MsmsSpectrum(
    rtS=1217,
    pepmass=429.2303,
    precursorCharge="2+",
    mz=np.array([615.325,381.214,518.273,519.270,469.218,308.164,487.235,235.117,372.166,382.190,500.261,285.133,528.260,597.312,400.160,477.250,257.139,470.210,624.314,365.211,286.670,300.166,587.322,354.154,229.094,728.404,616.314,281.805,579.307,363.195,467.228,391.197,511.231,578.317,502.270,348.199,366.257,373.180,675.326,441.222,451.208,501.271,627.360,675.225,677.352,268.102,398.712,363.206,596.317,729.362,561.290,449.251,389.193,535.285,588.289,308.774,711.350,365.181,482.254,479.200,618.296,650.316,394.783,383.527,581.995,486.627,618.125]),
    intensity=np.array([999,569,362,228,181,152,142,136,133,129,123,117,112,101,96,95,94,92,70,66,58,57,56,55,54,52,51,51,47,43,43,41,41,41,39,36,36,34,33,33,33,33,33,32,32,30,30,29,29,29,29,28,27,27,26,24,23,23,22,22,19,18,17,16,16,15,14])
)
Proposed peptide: (+27.99)-TLPHFSK
Assignment confidence: 0.90
Molecular formula: C40H60N10O11; Calculated mass: 856.4443 Da; Precursor mass error: +2.0 ppm; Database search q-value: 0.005; Protein match: DNA-directed RNA polymerase II subunit RPB1 (RPO21, P04050)
Explained peaks: 235.117 [internal PH], 257.139 [internal HF-CO], 285.133 [internal HF], 308.164 [y5++], 354.154 [internal HFS-H2O], 363.206 [y3-H2O], 372.166 [internal HFS], 381.214 [y3], 382.190 [internal PHF], 449.251 [a4], 469.218 [internal PHFS], 477.250 [b4], 500.261 [y4-H2O], 518.273 [y4], 596.317 [a5], 597.312 [y5-H2O], 615.325 [y5], 624.314 [b5], 711.350 [b6], 728.404 [y6]

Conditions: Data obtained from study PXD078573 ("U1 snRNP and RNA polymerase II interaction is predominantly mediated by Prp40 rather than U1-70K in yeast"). The sample under study is from Saccharomyces cerevisiae. Conditions of this sample: material: purified pol II–Prp40 FF4-6 complex; extract: size-exclusion enriched crosslinked peptides. enzyme=trypsin. What were the spectra measured on? timsTOF SCP.